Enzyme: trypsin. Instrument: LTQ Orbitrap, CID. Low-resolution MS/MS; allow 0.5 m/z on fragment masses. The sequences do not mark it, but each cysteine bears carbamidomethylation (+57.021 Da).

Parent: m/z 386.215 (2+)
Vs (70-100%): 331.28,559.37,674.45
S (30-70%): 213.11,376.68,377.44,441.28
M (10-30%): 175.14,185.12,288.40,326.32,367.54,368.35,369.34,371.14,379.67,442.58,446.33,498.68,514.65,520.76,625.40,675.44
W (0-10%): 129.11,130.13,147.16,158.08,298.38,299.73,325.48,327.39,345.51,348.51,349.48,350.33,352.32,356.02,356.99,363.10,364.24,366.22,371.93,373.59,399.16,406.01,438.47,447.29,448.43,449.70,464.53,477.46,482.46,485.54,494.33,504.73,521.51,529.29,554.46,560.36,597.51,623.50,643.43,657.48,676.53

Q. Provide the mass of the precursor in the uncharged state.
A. By the relation M = (m/z − 1.00728) × 2, M is 770.415 Da.

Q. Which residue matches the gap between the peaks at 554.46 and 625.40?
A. The gap is 70.94, which matches alanine (A), residue mass 71.04.

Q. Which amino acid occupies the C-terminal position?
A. Lysine (K)

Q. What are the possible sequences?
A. PDIDLAK [99%]

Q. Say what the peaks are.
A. 559.37 = y5+; 674.45 = y6+; 331.28 = y3+; 441.28 = b4+; 213.11 = b2+; 446.33 = y4+; 185.12 = a2+; 675.44 = y6+ iso1; 326.32 = b3+; 625.40 = b6+; 560.36 = y5+ iso1; 129.11 = y1-H2O+; 147.16 = y1+; 447.29 = y4+ iso1; 554.46 = b5+; 657.48 = y6-NH3+

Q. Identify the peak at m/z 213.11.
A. The annotation at m/z 213.11 is b2+, which stands for the first 2 residues (PD), charge 1+.

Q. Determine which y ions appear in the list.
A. y1, y3, y4, y5 and y6.

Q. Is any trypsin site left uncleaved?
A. Zero.